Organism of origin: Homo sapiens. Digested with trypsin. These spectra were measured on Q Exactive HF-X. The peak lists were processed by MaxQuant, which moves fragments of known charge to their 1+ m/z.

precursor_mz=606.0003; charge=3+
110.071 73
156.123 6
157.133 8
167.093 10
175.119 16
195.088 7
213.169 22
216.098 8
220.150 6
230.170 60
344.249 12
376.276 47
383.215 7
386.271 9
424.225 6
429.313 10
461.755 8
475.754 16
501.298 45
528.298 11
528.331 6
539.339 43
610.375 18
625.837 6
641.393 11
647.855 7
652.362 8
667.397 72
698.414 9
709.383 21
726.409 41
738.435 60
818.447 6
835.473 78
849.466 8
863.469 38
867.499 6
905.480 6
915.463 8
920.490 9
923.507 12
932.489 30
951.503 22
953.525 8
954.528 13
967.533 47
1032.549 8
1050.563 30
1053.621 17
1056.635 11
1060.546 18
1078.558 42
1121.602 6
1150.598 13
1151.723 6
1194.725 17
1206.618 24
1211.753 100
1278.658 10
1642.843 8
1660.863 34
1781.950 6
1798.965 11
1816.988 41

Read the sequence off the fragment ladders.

A precursor at m/z 606.0003 with charge 3+ means a neutral mass of 1814.979 Da.

The y ions, taken from the C-terminus, build up from water plus a proton (19.018):
y1 376.276: +357.258 = K(+229.16)
y2 539.339: +163.063 = Y
y3 610.375: +71.036 = A
y4 667.397: +57.022 = G
y5 738.435: +71.038 = A
y7 953.525: +215.090 = a mass that would fit N + T, or Q + S
Subtract the last y ion from the whole peptide (MH+): 862.46 = an open gap

b ions in order from the N-terminus, measured from a proton (1.007):
b1 386.271: +385.264 = R with the terminal +229.16
b2 501.298: +115.027 = D
b ion 726.409: +225.111 = a mass that would fit P + Q
b ion 863.469: +137.060 = H
b ion 1078.558: +215.089 = a mass that would fit N + T, or Q + S
b ion 1206.618: +128.060 = a mass that would fit Q, or A + G
From: last b ion; to: whole peptide (MH+ - H2O); difference: 591.36 = an open gap

So far the sequence reads [+229.1629]-RD[gap 225.111]H[gap 215.089]AGAYK[+229.1629], with masses in place of the unread parts.

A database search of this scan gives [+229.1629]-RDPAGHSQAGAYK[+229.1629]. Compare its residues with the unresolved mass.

225.111 = PAG (calculated 225.111)
215.089 = SQ (calculated 215.091)
Total: 1814.979 Da calculated, 1814.979 Da from the precursor.

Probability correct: 0.99
Annotated peaks: 110.071 is imm. H, 167.093 is GH-CO internal, 195.088 is GH internal, 216.098 is SQ internal, 230.170 is whole tag, 376.276 is y1, 386.271 is b1, 475.754 is b7++, 501.298 is b2, 539.339 is y2, 610.375 is y3, 652.362 is b4-NH3, 667.397 is y4, 698.414 is a5, 709.383 is b5-NH3, 726.409 is b5, 738.435 is y5, 835.473 is a6, 849.466 is y6-NH3, 863.469 is b6, 932.489 is b7-H2O, 953.525 is y7, 1050.563 is a8, 1060.546 is b8-H2O, 1078.558 is b8, 1206.618 is b10